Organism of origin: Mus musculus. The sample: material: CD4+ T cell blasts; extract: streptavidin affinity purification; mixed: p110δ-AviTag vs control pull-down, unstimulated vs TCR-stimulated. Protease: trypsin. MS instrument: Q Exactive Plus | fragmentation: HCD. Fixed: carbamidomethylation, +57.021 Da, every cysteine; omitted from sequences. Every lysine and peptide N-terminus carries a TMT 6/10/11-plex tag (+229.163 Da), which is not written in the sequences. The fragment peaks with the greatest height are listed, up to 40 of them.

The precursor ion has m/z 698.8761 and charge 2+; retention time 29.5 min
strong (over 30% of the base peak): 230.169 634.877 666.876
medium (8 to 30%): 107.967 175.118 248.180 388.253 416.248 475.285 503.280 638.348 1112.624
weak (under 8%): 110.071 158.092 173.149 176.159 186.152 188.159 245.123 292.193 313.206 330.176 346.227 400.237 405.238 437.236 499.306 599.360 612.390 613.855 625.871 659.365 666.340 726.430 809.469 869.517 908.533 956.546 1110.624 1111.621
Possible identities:
1) M[+15.9949]SVLNM[+15.9949]VVSR (confidence 0.60)
2) other (confidence 0.40)
Neutral mass: 1395.738 Da
Peak labels: 175.118: y1 | 158.092: y1-NH3 | 245.123: y2-NH3 | 869.517: y8-CH4SO | 956.546: y9-CH4SO | 400.237: b2-CH4SO | 499.306: b3-CH4SO | 612.390: b4-CH4SO | 726.430: b5-CH4SO | 666.876: parent-CH4SO^2 | 230.169: intact tag